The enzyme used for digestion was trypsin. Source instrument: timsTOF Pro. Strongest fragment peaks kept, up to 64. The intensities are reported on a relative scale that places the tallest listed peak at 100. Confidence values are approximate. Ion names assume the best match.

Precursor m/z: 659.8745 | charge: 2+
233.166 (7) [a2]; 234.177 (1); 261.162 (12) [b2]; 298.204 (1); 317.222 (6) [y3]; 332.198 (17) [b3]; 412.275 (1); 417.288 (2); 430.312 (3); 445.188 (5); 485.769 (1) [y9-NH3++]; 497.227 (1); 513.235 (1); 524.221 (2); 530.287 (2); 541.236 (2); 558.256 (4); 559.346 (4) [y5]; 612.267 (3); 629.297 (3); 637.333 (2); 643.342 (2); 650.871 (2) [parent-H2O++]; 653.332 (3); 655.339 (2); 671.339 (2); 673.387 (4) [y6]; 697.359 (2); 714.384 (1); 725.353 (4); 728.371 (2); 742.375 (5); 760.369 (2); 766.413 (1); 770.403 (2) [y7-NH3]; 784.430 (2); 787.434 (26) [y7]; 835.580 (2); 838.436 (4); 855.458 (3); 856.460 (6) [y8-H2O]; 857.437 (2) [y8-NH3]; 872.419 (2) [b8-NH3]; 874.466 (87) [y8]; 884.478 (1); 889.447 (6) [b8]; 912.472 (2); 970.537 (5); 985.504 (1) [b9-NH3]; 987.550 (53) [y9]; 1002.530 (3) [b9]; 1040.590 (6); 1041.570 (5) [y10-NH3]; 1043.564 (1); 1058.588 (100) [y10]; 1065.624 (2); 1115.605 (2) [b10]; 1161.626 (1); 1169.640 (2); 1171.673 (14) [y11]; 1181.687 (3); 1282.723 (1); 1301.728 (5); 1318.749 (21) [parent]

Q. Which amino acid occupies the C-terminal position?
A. That is lysine (K).

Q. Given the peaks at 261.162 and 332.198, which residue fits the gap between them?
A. The gap is 71.036, which matches alanine (A), residue mass 71.037.

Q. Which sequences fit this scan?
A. FLALSNNELLGK
Confidence: 0.99

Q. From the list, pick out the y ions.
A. y3, y5, y6, y7, y8, y9, y10 and y11.

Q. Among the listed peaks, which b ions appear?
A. b2, b3, b8, b9 and b10.